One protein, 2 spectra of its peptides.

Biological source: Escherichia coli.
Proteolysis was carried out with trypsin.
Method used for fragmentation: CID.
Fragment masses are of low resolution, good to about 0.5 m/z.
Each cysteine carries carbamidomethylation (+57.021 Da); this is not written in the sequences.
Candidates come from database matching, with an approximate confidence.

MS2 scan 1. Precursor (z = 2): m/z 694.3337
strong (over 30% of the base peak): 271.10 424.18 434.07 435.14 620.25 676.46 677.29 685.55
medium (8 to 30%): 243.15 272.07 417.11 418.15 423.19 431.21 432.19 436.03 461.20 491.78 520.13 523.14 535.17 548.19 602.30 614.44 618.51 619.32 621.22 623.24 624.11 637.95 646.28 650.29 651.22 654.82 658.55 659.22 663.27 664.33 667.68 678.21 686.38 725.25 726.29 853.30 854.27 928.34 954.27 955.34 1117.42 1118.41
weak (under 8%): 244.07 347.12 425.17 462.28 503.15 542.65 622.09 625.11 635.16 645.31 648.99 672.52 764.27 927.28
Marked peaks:
347.12 → y3 +ATR
461.20 → y4 +N
624.11 → y5 +Y
725.25 → y6 +T
853.30 → y7 +Q
954.27 → y8 +T
1117.42 → y9 +Y
623.24 → y10²⁺ +Q
271.10 → b3 +AAQ
434.07 → b4 +Y
535.17 → b5 +T
663.27 → b6 +Q
764.27 → b7 +T
927.28 → b8 +Y
417.11 → b4-NH3
645.31 → b6-H2O
646.28 → b6-NH3
243.15 → a3
635.16 → a6
685.55 → prec-H2O²⁺
462.28 → y4+i
625.11 → y5+i
664.33 → b6+i
955.34 → y8+i
ID: AAQYTQTYNATR
Confidence in the match: very high, 99%

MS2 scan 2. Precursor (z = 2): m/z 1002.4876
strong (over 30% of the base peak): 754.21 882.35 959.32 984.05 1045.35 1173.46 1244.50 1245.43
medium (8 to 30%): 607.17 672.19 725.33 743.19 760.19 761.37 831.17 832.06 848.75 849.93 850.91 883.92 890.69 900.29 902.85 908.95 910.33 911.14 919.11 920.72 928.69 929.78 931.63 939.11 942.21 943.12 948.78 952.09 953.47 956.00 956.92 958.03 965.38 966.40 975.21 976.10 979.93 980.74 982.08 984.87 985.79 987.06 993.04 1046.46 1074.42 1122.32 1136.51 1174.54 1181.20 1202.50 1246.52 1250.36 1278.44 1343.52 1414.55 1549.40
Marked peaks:
607.17 → y5
754.21 → y6 +F
882.35 → y7 +Q
1045.35 → y8 +Y
1173.46 → y9 +Q
1244.50 → y10 +A
1343.52 → y11 +V
672.19 → y11²⁺
1414.55 → y12 +A
902.85 → y15²⁺ +NFE
760.19 → b7
831.17 → b8 +A
959.32 → b9 +Q
1122.32 → b10 +Y
1250.36 → b11 +Q
743.19 → b7-NH3
832.06 → b8+i
1046.46 → y8+i
1174.54 → y9+i
1245.43 → y10+i
ID: AQNFEAVAQYQFDFGLR
Confidence in the match: very high, 99%

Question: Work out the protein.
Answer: Outer membrane porin C (ompC, Q8XE41).

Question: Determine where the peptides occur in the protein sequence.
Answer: AAQYTQTYNATR (252-263), AQNFEAVAQYQFDFGLR (273-289).

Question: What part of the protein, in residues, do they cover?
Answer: 29 of its 367 residues (8%).